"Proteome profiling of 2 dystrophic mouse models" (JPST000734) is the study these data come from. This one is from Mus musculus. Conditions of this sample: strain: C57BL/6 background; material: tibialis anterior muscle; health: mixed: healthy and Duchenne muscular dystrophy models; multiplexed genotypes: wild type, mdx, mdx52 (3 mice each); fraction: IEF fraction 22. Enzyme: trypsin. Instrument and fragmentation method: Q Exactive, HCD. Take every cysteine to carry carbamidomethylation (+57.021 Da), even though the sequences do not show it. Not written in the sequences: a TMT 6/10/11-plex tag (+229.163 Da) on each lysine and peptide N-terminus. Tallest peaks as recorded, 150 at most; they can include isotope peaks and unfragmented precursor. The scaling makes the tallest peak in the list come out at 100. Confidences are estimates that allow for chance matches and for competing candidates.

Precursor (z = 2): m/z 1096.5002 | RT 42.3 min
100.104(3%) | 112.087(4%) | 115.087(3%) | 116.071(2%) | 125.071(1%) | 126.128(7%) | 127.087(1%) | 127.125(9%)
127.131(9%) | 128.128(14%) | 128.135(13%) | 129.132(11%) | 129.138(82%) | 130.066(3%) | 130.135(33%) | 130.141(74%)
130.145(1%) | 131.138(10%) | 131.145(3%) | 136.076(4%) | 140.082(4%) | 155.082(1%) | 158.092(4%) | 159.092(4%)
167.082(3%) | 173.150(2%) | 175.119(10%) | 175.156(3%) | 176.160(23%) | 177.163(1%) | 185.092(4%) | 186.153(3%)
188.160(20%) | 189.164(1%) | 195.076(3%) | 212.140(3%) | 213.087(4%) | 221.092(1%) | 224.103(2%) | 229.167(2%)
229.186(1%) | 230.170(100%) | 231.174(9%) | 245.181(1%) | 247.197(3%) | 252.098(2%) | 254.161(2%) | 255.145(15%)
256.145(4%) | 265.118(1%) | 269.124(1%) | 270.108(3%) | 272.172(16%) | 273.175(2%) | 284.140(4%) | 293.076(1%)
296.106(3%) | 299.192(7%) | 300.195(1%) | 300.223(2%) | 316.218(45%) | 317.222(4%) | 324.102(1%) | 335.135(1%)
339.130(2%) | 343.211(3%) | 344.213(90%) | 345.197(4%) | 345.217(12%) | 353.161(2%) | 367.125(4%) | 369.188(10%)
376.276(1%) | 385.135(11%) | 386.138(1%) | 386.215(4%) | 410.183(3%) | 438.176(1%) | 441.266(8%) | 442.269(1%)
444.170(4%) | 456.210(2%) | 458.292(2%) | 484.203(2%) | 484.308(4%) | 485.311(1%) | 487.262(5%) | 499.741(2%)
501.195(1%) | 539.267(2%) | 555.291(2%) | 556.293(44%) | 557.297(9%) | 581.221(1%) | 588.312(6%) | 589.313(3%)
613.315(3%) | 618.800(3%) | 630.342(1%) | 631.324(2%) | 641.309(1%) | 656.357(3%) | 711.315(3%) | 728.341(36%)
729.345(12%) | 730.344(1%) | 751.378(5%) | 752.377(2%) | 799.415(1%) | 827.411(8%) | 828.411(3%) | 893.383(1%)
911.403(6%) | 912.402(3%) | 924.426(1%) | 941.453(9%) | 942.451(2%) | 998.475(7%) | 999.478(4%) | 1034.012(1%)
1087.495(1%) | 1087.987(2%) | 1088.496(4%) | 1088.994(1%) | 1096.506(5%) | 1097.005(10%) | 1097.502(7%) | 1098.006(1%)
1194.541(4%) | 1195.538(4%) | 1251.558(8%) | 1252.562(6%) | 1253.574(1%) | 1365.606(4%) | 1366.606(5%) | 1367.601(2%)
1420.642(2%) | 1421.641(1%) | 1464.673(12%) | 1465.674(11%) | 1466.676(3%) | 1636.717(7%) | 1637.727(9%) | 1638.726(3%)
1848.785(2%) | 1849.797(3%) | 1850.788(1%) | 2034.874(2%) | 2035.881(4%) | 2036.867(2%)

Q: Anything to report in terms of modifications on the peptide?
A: None to report.

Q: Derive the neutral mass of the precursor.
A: In daltons, 2190.986, from (m/z − 1.00728) × 2.

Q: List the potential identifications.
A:
- NPDGDVNGPWCYTTNPR, 90%

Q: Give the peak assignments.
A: 112.087 (Imm-R-NH3); 126.128 (reporter ion); 127.087 (internal GP-CO); 127.125 (reporter ion); 127.131 (reporter ion); 128.128 (reporter ion); 128.135 (reporter ion); 129.132 (reporter ion); 129.138 (reporter ion); 130.135 (reporter ion); 130.141 (reporter ion); 130.145 (reporter ion); 131.138 (reporter ion); 131.145 (reporter ion); 136.076 (Imm-Y); 155.082 (internal GP); 158.092 (y(1)-NH3); 159.092 (Imm-W); 175.119 (y(1)); 185.092 (internal PD-CO); 213.087 (internal PD); 230.170 (tag ion); 231.174 (tag ion M+1); 254.161 (y(2)-H2O); 255.145 (y(2)-NH3); 256.145 (internal PW-CO); 265.118 (internal YT); 269.124 (internal NGP); 270.108 (internal PDG); 272.172 (y(2)); 273.175 (y(2) M+1); 284.140 (internal PW); 296.106 (internal CY-CO); 316.218 (a(1)); 317.222 (a(1) M+1); 324.102 (internal CY); 344.213 (b(1)); 345.217 (b(1) M+1); 369.188 (y(3)-NH3); 385.135 (internal PDGD); 386.138 (internal PDGD M+1); 386.215 (y(3)); 441.266 (b(2)); 442.269 (b(2) M+1); 444.170 (internal PWC); 484.203 (internal PDGDV); 487.262 (y(4)); 501.195 (internal GPWC); 539.267 (b(3)-NH3); 556.293 (b(3)); 557.297 (b(3) M+1); 588.312 (y(5)); 589.313 (y(5) M+1); 613.315 (b(4)); 711.315 (b(5)-NH3); 728.341 (b(5)); 729.345 (b(5) M+1); 730.344 (b(5) M+2); 751.378 (y(6)); 752.377 (y(6) M+1); 799.415 (a(6)); 827.411 (b(6)); 828.411 (b(6) M+1); 911.403 (y(7)); 912.402 (y(7) M+1); 924.426 (b(7)-NH3); 941.453 (b(7)); 942.451 (b(7) M+1); 998.475 (b(8)); 999.478 (b(8) M+1); 1087.495 (prec-H2O^2); 1087.987 (prec-NH3^2); 1088.496 (prec-NH3^2 M+1); 1088.994 (prec-NH3^2 M+2); 1096.506 (prec^2); 1097.005 (prec^2 M+1); 1097.502 (prec^2 M+2); 1098.006 (prec^2 M+3); 1194.541 (y(9)); 1195.538 (y(9) M+1); 1251.558 (y(10)); 1252.562 (y(10) M+1); 1253.574 (y(10) M+2); 1365.606 (y(11)); 1366.606 (y(11) M+1); 1367.601 (y(11) M+2); 1464.673 (y(12)); 1465.674 (y(12) M+1); 1466.676 (y(12) M+2); 1636.717 (y(14)); 1637.727 (y(14) M+1); 1638.726 (y(14) M+2); 1848.785 (y(16)); 1849.797 (y(16) M+1); 1850.788 (y(16) M+2)

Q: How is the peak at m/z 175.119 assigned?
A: That peak, m/z 175.119, is y(1): the last residue (R), charge 1+.

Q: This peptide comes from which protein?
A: Plasminogen (Plg, P20918), residues 533 to 549.

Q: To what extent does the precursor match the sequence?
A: Taking 1096.5051 as the calculated m/z, the error equals -4.4 ppm.

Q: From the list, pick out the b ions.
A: b1, b2, b3, b4, b5, b6, b7 and b8.